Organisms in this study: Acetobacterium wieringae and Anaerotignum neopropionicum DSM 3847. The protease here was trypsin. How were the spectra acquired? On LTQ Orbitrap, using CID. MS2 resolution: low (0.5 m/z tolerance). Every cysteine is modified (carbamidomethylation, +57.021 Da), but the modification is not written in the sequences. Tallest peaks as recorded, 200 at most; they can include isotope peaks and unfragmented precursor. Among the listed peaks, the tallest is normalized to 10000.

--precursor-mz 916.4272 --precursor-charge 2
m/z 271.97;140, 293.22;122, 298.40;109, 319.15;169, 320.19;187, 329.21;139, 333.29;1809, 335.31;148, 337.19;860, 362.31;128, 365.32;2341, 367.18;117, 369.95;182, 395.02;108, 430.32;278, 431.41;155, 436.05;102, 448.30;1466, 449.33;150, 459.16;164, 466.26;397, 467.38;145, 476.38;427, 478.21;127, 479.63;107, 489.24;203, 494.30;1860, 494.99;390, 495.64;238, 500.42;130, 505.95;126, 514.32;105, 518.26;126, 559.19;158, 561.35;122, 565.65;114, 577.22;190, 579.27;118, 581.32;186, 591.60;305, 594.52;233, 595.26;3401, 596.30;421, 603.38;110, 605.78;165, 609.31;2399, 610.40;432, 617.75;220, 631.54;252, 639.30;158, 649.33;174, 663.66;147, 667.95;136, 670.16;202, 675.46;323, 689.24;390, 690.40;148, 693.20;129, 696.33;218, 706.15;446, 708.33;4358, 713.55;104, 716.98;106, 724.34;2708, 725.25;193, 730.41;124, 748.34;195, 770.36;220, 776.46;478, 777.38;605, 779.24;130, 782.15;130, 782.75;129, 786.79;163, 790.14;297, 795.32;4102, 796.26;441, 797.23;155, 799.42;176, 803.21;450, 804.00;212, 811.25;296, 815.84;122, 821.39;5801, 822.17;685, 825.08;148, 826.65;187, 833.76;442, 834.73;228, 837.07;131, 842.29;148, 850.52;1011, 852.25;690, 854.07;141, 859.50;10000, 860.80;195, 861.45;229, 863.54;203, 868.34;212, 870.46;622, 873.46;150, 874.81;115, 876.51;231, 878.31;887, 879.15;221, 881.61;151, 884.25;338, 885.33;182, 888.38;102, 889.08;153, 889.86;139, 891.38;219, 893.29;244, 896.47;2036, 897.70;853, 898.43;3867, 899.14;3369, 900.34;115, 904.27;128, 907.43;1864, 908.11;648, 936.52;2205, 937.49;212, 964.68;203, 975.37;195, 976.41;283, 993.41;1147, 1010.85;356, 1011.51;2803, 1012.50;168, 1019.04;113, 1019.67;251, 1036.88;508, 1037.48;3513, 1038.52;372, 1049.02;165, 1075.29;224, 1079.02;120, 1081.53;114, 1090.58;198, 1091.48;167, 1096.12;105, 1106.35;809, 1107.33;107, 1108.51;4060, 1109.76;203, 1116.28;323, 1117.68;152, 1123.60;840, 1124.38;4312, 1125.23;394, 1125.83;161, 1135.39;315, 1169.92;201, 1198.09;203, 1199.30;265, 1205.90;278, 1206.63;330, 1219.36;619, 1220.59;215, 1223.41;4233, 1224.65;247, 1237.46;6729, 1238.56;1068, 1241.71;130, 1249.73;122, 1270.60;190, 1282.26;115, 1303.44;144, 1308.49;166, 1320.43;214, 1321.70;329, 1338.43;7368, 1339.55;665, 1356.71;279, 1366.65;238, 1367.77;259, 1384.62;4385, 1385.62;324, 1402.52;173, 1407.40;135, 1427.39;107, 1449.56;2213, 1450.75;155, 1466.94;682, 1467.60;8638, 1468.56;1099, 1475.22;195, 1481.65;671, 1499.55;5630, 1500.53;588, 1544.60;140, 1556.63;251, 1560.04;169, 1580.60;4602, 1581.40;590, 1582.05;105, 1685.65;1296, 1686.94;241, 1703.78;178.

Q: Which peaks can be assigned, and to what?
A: y3 (333.29); y4 (448.30); y5 (595.26); y6 (708.33); y7 (821.39); y8 (936.52); y9 (1037.48); y10 (1108.51); y11 (1223.41); y12 (1338.43); y13 (1467.60); y14 (1580.60); y15++ (859.50); b4 (365.32); b5 (494.30); b6 (609.31); b7 (724.34); b8 (795.32); b9 (896.47); b10 (1011.51); b11 (1124.38); b12 (1237.46); b13 (1384.62); b14 (1499.55); b15 (1556.63); b16 (1685.65); y13-H2O (1449.56); y15-H2O++ (850.52); b7-H2O (706.15); b8-H2O (777.38); b9-H2O (878.31); b10-H2O (993.41); b11-H2O (1106.35); b13-H2O (1366.65); b14-H2O (1481.65); a4 (337.19); a5 (466.26); a7 (696.33); parent-H2O++ (907.43); y4 13C (449.33); y5 13C (596.30); b6 13C (610.40); b7 13C (725.25); b8 13C (796.26); b9-H2O 13C (879.15); y8 13C (937.49); b10 13C (1012.50); y9 13C (1038.52); b11-H2O 13C (1107.33); b11 13C (1125.23); b12 13C (1238.56); y12 13C (1339.55); b13 13C (1385.62); y13-H2O 13C (1450.75); y13 13C (1468.56); b14 13C (1500.53)

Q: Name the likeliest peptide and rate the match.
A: GGHLEDDATDLLFDGEK
Assignment confidence: very strong

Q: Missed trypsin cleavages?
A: There are none.